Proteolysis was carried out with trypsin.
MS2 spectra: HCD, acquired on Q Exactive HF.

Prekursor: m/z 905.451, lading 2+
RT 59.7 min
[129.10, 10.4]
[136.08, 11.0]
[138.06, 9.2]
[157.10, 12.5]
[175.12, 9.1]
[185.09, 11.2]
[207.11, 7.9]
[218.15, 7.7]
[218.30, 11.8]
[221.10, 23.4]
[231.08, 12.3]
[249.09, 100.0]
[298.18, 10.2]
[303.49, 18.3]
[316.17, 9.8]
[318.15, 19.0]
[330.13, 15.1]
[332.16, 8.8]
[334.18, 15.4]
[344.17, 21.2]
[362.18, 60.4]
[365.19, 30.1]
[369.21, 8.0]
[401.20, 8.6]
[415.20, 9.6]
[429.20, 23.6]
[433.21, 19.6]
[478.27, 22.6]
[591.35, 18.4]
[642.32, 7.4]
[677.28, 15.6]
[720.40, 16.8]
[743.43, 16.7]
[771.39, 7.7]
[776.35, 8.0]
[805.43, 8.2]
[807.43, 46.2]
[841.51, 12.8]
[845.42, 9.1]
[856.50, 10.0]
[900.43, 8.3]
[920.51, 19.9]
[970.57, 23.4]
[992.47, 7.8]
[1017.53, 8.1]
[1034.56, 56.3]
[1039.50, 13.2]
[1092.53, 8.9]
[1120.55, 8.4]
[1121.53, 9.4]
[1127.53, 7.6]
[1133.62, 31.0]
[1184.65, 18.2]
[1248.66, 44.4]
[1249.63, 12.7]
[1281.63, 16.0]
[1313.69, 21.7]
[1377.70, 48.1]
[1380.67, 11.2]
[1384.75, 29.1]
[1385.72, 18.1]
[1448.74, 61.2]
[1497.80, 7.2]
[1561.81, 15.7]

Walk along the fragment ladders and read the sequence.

Precursor neutral mass is 1808.887 Da (m/z 905.451, charge state 2+).

y series (read from the C-terminus; start 19.018, water plus a proton):
y2 218.15: +199.13 = a gap (could be A + K, in either order)
y3 365.19: +147.04 = M(+15.99)
y4 478.27: +113.08 = L/I
y5 591.35: +113.08 = L/I
y6 720.40: +129.05 = E
y7 807.43: +87.03 = S
y8 920.51: +113.08 = L/I
y9 1034.56: +114.05 = N
y10 1133.62: +99.06 = V
y11 1248.66: +115.04 = D
y12 1377.70: +129.04 = E
y13 1448.74: +71.04 = A
y14 1561.81: +113.07 = L/I
Taking the last y ion from MH+ leaves 248.08 = a gap (could be M(+15.99) + T, in either order)

b ions: N-terminus first, starting mass one proton (1.007):
b2 249.09: +248.08 = a gap (could be M(+15.99) + T, in either order)
b3 362.18: +113.09 = L/I
b4 433.21: +71.03 = A
b6 677.28: +244.07 = a gap (could be D + E, or M(+15.99) + P, in either order)
b7 776.35: +99.07 = V

What the steps support is [gap 248.08]LAEDVNLSELLM[+15.9949][gap 199.13]; they leave the rest open. Mass does not tell L from I, so L stands for either.

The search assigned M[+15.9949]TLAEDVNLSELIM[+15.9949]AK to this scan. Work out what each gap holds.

Gap 248.08 -> M[+15.9949]T (248.083)
Gap 199.13 -> AK (199.132)
The whole peptide comes to 1808.890 Da, against 1808.887 measured.

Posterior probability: 0.99
Peak labels: 249.09 is b2, 1448.74 is y13, 362.18 is b3, 1034.56 is y9, 1377.70 is y12, 807.43 is y7, 1248.66 is y11, 1133.62 is y10, 365.19 is y3, 429.20 is int(LAED), 221.10 is a2, 478.27 is y4, 344.17 is b3-H2O, 920.51 is y8, 433.21 is b4, 591.35 is y5, 720.40 is y6, 743.43 is y7-CH4SO, 1561.81 is y14, 677.28 is b6, 334.18 is a3, 231.08 is b2-H2O, 185.09 is b2-CH4SO, 129.10 is y1-H2O, 298.18 is b3-CH4SO, 415.20 is b4-H2O, 332.16 is int(IM[+15.9949]A), 1017.53 is y9-NH3, 369.21 is b4-CH4SO, 776.35 is b7, 218.15 is y2